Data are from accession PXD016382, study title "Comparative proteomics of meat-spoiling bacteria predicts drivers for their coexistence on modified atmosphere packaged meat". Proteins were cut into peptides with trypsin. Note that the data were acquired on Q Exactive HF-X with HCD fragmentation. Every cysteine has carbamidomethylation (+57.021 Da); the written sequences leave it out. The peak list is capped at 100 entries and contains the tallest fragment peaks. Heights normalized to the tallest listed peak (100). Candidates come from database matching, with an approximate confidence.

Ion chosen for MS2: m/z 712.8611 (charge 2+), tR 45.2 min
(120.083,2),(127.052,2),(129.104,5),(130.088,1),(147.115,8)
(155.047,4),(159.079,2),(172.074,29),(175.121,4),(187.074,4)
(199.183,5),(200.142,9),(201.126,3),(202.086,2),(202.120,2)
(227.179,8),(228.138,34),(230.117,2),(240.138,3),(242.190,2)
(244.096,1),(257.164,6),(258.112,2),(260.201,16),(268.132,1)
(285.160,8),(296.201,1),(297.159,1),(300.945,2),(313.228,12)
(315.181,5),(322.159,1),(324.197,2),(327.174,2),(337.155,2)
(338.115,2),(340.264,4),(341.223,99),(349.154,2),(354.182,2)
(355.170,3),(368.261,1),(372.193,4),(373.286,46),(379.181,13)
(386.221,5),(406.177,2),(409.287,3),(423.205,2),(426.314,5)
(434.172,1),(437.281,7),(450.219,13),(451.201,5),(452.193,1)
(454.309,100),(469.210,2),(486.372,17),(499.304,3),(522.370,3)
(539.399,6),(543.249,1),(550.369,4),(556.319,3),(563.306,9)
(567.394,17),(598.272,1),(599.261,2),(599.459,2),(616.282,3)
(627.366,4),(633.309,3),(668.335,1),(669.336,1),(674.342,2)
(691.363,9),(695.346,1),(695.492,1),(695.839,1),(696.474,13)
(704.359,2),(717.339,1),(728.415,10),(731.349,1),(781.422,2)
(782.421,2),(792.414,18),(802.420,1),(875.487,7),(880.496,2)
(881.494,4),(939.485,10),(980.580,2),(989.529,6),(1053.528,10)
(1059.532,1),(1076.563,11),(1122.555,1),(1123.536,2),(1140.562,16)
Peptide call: GNISNFTQLAGM(+15.99)R
How sure: confident
Other candidates: none in contention
Modifications: oxidation on M12
Elemental formula: C59H97N19O20S
Precursor mass error: +13.9 ppm
Bonds covered: 11 of 12
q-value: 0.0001
Explained peaks: 120.083 (immonium F); 155.047 (b2-NH3); 172.074 (b2); 175.121 (y1); 257.164 (a3); 268.132 (b3-NH3); 285.160 (b3); 315.181 (y3-CH4SO); 322.159 (y2); 349.154 (int. SNF); 354.182 (b4-H2O); 355.170 (b4-NH3); 372.193 (b4); 379.181 (y3); 386.221 (y4-CH4SO); 450.219 (y4); 469.210 (b5-NH3); 499.304 (y5-CH4SO); 563.306 (y5); 616.282 (b6-NH3); 627.366 (y6-CH4SO); 633.309 (b6); 674.342 (y6-NH3); 691.363 (y6); 728.415 (y7-CH4SO); 792.414 (y7); 875.487 (y8-CH4SO); 939.485 (y8); 989.529 (y9-CH4SO); 1053.528 (y9); 1076.563 (y10-CH4SO); 1122.555 (y10-H2O); 1123.536 (y10-NH3); 1140.562 (y10)
Looks chimeric with: GEADAVVLSAEYAK [z=2] - 147.115 (y1); 187.074 (b2); 258.112 (b3); 543.249 (b6); 668.335 (y6); 781.422 (y7)